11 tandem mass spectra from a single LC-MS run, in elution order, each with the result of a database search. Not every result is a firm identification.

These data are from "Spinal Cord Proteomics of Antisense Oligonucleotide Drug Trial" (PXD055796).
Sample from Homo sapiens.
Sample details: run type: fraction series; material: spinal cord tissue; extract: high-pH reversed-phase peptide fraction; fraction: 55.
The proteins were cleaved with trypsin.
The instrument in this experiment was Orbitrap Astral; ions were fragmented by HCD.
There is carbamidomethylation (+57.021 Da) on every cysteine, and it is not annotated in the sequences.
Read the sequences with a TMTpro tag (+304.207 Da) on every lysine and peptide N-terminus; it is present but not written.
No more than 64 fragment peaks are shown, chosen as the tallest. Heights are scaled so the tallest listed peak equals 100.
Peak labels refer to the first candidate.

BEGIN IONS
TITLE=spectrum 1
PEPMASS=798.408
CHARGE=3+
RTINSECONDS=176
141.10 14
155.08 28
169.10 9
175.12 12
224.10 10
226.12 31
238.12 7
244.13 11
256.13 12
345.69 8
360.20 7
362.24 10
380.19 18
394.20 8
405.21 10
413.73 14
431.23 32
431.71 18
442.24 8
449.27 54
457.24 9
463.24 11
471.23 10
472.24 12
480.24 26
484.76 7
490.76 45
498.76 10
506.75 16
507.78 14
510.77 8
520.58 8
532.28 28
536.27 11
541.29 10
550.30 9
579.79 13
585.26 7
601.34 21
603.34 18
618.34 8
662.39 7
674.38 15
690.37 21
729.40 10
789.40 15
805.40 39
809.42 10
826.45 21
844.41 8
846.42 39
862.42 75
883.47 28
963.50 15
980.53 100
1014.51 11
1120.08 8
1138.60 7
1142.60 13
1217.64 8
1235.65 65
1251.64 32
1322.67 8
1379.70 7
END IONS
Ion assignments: no assignments
Ranking: no reliable match
Measured neutral mass: 2392.202 Da

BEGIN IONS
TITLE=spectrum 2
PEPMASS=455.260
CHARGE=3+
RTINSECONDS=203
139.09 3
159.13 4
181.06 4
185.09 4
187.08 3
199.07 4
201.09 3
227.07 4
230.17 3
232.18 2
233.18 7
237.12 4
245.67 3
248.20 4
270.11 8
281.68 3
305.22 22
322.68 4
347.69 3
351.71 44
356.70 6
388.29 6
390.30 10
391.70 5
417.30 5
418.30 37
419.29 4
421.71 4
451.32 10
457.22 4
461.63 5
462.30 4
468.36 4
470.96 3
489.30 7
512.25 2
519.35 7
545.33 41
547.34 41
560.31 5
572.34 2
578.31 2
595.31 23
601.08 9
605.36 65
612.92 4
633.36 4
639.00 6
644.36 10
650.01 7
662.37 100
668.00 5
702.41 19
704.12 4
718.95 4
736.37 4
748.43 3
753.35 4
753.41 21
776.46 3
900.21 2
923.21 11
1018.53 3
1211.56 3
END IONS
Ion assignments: 305.22: whole tag, 351.71: y4^2+, 390.30: a1, 418.30: b1, 451.32: y1, 519.35: a2, 547.34: b2, 605.36: y3, 644.36: b3-18, 662.37: b3, 702.41: y4
Ranking:
1) LEDPD(-h2o)GK [85%]
Measured neutral mass: 1362.758 Da

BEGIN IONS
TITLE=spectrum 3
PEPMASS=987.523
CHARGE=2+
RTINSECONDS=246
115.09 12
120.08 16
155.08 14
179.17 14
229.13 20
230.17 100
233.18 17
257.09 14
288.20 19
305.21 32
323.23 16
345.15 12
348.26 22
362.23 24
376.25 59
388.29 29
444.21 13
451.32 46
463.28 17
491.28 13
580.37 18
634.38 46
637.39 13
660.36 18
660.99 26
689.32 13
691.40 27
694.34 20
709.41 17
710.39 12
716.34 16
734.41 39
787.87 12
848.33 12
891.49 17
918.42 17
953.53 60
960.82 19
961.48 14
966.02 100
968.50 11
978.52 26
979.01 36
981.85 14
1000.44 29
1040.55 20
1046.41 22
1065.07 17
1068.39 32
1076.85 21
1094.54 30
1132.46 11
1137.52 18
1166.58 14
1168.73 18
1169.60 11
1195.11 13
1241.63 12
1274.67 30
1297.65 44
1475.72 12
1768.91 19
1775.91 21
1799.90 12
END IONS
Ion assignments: 120.08: immonium F, 305.21: whole tag, 348.26: a1, 376.25: b1, 451.32: y1, 463.28: b2, 580.37: y2, 660.36: b4-17, 689.32: b11-17^2+, 691.40: y3-18, 709.41: y3, 734.41: b5, 953.53: y5, 978.52: precursor-18^2+, 979.01: precursor-17^2+, 1040.55: y6, 1169.60: y7, 1297.65: y9
Ranking:
1) ASGR(cit)GAESPFEEK [90%]
Measured neutral mass: 1973.031 Da

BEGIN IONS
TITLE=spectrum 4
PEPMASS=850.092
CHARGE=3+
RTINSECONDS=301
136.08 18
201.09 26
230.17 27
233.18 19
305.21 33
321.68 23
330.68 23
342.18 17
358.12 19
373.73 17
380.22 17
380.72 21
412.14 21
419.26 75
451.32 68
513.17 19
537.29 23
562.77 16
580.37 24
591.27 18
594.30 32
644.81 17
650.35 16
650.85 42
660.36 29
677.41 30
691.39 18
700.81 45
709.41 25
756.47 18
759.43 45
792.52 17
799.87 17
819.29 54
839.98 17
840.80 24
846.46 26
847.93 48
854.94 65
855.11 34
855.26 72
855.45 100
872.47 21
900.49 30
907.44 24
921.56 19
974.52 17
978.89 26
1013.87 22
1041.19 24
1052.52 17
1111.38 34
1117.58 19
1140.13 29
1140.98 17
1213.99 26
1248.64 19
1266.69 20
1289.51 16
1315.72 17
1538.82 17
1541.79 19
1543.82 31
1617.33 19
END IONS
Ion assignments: 136.08: immonium Y, 305.21: whole tag, 342.18: internal NNL, 419.26: b1, 451.32: y1, 660.36: b4, 691.39: y3-18, 709.41: y3, 759.43: b5, 855.45: y4-17, 872.47: y4
Ranking:
1) NPGSVAENNLCSQYEEK picked at isotope +1 [90%]
Measured neutral mass: 2547.254 Da (M+1 peak)

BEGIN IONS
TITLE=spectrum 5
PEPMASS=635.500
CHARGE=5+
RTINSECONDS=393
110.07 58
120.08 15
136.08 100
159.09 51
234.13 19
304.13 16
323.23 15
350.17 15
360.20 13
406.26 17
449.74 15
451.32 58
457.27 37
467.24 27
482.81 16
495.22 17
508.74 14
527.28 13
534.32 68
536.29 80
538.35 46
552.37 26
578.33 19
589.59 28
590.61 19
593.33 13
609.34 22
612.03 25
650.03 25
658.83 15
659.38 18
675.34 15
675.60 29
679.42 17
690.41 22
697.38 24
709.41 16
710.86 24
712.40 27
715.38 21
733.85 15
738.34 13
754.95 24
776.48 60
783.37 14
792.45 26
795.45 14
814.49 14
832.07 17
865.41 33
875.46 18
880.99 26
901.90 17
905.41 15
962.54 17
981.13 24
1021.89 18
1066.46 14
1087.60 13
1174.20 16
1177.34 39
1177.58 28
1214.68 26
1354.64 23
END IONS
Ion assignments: no assignments
Ranking: not identified
Measured neutral mass: 3172.464 Da

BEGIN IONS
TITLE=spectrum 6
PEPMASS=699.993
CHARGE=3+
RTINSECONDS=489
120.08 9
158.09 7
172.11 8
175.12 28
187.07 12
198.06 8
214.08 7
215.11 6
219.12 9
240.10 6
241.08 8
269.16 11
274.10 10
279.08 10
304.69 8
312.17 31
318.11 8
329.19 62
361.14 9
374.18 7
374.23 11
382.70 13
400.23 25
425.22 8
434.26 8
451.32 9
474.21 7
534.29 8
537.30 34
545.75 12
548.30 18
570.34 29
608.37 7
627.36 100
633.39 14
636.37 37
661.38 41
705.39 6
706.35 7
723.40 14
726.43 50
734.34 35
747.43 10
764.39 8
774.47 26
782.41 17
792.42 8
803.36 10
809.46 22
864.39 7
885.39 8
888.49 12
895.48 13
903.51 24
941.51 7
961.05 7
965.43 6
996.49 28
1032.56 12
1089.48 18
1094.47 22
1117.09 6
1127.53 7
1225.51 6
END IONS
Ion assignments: 158.09: y1-17, 175.12: y1, 187.07: internal GE, 215.11: y2-17, 274.10: internal SGE, 279.08: internal MM(ox), 312.17: y3-17, 318.11: internal GEM, 329.19: y3, 361.14: internal SSGE, 400.23: y4, 537.30: b2-98, 570.34: y6, 627.36: y7, 636.37: b3-98, 706.35: a3, 723.40: b4-98, 726.43: y8, 734.34: b3, 803.36: b4-18, 809.46: y9-64, 965.43: b6, 996.49: b7-98, 1094.47: b7, 1127.53: b8-98, 1225.51: b8
Ranking:
1) S(ph)YVSSGEMM(ox)VGGLAPGR [98%]
Measured neutral mass: 2096.957 Da

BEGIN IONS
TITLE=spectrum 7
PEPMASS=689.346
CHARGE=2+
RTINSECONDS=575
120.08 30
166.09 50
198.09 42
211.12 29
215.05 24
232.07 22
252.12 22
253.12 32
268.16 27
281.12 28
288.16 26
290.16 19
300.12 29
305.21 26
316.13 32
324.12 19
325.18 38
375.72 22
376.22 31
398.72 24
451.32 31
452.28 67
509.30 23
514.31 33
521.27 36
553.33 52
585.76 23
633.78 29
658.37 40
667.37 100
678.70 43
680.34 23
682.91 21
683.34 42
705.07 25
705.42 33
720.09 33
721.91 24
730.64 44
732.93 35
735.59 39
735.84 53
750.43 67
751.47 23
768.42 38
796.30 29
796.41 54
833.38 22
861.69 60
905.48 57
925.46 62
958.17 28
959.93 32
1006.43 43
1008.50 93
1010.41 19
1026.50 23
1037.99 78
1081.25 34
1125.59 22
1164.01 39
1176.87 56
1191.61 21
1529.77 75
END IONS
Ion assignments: 120.08: immonium F, 166.09: y1, 253.12: y2, 288.16: internal TVS, 305.21: whole tag, 452.28: b1, 553.33: b2, 667.37: b3, 680.34: precursor-18^2+, 768.42: a4, 796.41: b4, 925.46: b5, 1008.50: b6-18, 1026.50: b6, 1125.59: b7
Ranking:
1) FTNEETVSF [99%]
Measured neutral mass: 1376.677 Da

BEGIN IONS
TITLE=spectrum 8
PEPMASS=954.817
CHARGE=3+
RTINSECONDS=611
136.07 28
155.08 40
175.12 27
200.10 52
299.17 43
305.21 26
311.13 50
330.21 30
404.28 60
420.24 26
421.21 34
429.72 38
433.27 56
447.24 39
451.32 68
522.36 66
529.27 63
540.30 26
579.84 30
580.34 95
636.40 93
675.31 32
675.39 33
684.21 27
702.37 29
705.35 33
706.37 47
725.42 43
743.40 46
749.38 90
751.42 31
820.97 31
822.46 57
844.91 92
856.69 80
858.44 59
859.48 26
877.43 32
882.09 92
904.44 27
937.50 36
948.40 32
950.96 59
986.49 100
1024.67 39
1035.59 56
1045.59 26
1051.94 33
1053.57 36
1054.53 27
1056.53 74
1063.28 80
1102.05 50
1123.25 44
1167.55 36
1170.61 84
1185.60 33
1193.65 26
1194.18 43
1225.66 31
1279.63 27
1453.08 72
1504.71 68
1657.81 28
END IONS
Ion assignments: 136.07: immonium Y, 299.17: internal QAV, 305.21: whole tag, 433.27: b1, 451.32: y1, 522.36: y2, 580.34: b2, 636.40: y3, 743.40: b3, 751.42: y4, 822.46: y5, 858.44: b4, 937.50: y6, 986.49: b5, 1167.55: y8, 1170.61: b7
Ranking:
1) QFYDQALQQAVVDDDAN(deam)NAK [95%]
Measured neutral mass: 2861.429 Da

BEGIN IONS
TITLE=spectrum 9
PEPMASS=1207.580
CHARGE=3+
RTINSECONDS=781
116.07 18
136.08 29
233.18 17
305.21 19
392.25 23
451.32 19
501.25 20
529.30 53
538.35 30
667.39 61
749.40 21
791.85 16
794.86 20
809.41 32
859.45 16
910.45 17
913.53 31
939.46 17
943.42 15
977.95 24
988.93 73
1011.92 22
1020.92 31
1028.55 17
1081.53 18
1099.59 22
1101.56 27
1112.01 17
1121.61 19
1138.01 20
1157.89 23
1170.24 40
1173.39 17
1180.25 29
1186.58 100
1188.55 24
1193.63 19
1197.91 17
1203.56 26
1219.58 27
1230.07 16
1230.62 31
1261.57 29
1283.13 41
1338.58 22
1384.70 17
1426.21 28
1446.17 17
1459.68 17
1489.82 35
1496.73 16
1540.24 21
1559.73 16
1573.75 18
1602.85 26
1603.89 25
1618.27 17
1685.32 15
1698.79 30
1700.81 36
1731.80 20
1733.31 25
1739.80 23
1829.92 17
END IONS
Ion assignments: 305.21: whole tag, 392.25: b1, 451.32: y1, 529.30: b2, 538.35: y2, 667.39: y3, 794.86: b11^2+, 859.45: y13^2+, 913.53: y5, 943.42: b14-18^2+, 1011.92: b15-18^2+, 1020.92: b15^2+, 1028.55: y6, 1081.53: y17^2+, 1099.59: y7, 1101.56: b7, 1230.62: b8, 1261.57: b20^2+, 1459.68: b10
Ranking:
1) SHCIAEVENDEM(ox)PADLPSLAADFVESK and a sodium ion in place of a proton (+21.982 Da), position not fixed by the fragments [70%]
2) SHCIAEVENDEMP(ox)ADLPSLAADFVESK with a sodium ion in place of a proton (+21.982 Da); the site is not settled [15%]
The fragments leave the site open.
Measured neutral mass: 3619.718 Da

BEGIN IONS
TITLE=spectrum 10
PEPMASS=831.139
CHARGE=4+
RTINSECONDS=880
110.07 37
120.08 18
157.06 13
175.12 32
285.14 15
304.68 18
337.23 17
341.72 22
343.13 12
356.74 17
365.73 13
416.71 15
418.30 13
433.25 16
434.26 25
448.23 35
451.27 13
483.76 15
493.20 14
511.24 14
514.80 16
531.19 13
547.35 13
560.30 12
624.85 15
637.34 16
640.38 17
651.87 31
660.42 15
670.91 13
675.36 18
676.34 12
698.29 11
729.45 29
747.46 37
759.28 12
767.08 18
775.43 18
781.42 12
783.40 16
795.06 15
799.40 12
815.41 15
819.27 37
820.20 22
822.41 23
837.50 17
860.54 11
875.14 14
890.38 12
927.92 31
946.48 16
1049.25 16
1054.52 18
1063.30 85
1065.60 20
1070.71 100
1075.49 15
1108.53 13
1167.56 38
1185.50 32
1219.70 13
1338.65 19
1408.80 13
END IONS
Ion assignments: 175.12: y1, 434.26: b1, 448.23: y3, 547.35: b2, 660.42: b3, 675.36: y5, 698.29: y11^2+, 729.45: b4-18, 747.46: b4, 860.54: b5, 946.48: y8
Ranking:
1) ELISLVEDVSSNYDGCCEGDVVQCIR picked at isotope +1 [90%]
Measured neutral mass: 3320.527 Da (M+1 peak)

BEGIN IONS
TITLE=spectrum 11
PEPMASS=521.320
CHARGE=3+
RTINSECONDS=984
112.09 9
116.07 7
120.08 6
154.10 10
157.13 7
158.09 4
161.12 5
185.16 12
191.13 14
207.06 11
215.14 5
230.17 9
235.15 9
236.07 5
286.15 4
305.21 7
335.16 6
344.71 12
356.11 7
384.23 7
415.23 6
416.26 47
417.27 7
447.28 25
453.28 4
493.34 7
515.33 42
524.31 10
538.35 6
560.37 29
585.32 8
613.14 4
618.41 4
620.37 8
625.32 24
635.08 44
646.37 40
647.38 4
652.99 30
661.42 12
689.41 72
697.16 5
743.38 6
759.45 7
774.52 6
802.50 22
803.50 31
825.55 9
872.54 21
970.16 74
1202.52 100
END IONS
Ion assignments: 112.09: immonium R-17, 158.09: y1-17, 286.15: y3-17, 305.21: whole tag, 415.23: internal MVLA, 416.26: y4, 447.28: b2, 515.33: y5, 560.37: b3, 646.37: y6, 689.41: b4, 759.45: y7, 802.50: b5, 803.50: b5 iso1, 872.54: y8
Ranking:
1) AAIELLMVLAGR picked at isotope +1 [99%]
Measured neutral mass: 1560.938 Da (M+1 peak)